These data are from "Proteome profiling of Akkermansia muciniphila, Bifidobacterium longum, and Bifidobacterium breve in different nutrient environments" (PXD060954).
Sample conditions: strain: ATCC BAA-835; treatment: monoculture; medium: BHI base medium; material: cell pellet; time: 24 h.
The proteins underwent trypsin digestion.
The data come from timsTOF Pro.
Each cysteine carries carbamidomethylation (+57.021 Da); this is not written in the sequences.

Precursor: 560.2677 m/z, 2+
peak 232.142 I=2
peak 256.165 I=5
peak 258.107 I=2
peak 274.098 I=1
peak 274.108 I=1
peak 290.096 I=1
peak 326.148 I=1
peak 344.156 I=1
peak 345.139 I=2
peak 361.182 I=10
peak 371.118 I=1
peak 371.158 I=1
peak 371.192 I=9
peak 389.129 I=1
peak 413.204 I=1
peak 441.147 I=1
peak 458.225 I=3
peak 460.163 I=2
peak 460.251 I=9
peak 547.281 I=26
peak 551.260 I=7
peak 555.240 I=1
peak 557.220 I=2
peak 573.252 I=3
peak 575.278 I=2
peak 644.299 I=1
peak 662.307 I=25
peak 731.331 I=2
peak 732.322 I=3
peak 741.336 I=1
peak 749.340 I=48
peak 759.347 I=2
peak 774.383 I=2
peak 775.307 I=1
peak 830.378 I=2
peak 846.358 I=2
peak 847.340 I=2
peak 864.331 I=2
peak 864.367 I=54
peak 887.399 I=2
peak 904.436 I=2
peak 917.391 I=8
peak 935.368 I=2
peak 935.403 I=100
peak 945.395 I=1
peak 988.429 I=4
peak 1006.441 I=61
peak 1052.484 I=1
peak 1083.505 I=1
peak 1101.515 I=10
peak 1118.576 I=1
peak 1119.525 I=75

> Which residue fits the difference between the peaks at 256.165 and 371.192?
Delta = 115.027; match: aspartate (D) (residue mass 115.027).

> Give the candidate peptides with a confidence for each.
IAADSDSVEGR (prob. 0.99)

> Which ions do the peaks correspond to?
  232.14 y2
  361.18 y3
  460.25 y4
  547.28 y5
  662.31 y6
  749.34 y7
  864.37 y8
  935.40 y9
  1006.44 y10
  256.17 b3
  371.19 b4
  458.23 b5
  573.25 b6
  759.35 b8
  344.16 y3-NH3
  644.30 y6-H2O
  731.33 y7-H2O
  846.36 y8-H2O
  847.34 y8-NH3
  917.39 y9-H2O
  988.43 y10-H2O
  555.24 b6-H2O
  741.34 b8-H2O
  551.26 prec-H2O^2+
  1119.53 prec
  258.11 int(AAD)
  290.10 int(SDS)
  345.14 int(AADS)
  389.13 int(ADSD)

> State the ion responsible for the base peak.
m/z 935.403 is labelled y9, which refers to the last 9 residues (ADSDSVEGR), charge 1+.

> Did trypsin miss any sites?
Zero missed sites.

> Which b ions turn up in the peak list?
b3, b4, b5, b6 and b8.